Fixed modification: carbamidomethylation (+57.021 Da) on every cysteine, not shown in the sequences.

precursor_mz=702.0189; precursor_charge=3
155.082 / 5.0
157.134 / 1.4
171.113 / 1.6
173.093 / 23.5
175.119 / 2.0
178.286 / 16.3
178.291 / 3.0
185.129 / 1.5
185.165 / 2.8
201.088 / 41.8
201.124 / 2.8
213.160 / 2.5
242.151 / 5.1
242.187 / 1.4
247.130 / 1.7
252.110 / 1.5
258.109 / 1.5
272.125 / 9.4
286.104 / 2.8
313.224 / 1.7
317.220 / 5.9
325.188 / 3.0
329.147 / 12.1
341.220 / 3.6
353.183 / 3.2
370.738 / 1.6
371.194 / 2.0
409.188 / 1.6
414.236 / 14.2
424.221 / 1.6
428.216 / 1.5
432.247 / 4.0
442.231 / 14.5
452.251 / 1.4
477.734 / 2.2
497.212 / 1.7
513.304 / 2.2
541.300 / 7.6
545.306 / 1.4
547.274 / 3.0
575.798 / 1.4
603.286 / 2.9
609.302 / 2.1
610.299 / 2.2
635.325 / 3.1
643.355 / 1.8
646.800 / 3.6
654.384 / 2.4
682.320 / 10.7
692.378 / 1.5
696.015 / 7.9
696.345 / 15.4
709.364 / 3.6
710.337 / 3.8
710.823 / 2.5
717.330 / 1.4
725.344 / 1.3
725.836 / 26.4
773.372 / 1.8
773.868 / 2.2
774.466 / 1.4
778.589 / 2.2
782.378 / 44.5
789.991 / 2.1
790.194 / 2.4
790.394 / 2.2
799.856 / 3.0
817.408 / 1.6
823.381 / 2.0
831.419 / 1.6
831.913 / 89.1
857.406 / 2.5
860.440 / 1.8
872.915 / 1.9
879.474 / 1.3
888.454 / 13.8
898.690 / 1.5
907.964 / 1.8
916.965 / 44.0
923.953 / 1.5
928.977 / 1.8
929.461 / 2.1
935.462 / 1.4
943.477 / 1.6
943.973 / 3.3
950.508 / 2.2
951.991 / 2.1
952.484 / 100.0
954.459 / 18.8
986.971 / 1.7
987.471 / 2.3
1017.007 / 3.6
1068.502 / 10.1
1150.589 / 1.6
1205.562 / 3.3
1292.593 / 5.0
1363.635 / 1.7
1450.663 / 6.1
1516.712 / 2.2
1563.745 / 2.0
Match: AEAGIVISASHNPFYDN[Deamidated]GIK
Conf.: 0.99
Lower-ranked matches: none found
PTMs: deamidation on N17 | Calculated monoisotopic mass: 2103.0273 Da | Precursor error: +3.6 ppm | Share of listed intensity explained: 85% | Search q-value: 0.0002 | Source protein: Phosphoglucosamine mutase (glmM, Q8X9L2) | Protein's organism: Escherichia coli | Stretches of unproven order: G18-K20
Interpreted peaks:
171.113 → int. GI
173.093 → a2
185.165 → int. IV-CO
201.088 → b2
201.124 → int. IS
213.160 → int. IV
242.151 → int. AGI
242.187 → y2-H2O
252.110 → int. HN
258.109 → int. EAG
272.125 → b3
317.220 → y3
329.147 → b4
341.220 → int. AGIV
371.194 → int. EAGI
414.236 → y4-H2O
424.221 → b5-H2O
432.247 → y4
442.231 → b5
477.734 → y8++
513.304 → a6
541.300 → b6
547.274 → y5
575.798 → b12++
603.286 → y10++
635.325 → y18+++
646.800 → y11++
654.384 → b7
682.320 → y12++
696.015 → precursor-H2O+++
696.345 → precursor-NH3+++
710.337 → y6
717.330 → y13-NH3++
725.836 → y13++
773.372 → y14-H2O++
773.868 → y14-NH3++
782.378 → y14++
831.913 → y15++
857.406 → y7
888.454 → y16++
907.964 → y17-H2O++
916.965 → y17++
943.477 → y18-H2O++
943.973 → y18-NH3++
952.484 → y18++
954.459 → y8
1017.007 → y19++
1068.502 → y9
1150.589 → b12
1205.562 → y10
1292.593 → y11
1363.635 → y12
1450.663 → y13
1563.745 → y14

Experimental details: Biological source: Escherichia coli. Protein digestion was performed with trypsin. MS instrument: Orbitrap Fusion Lumos | fragmentation: HCD.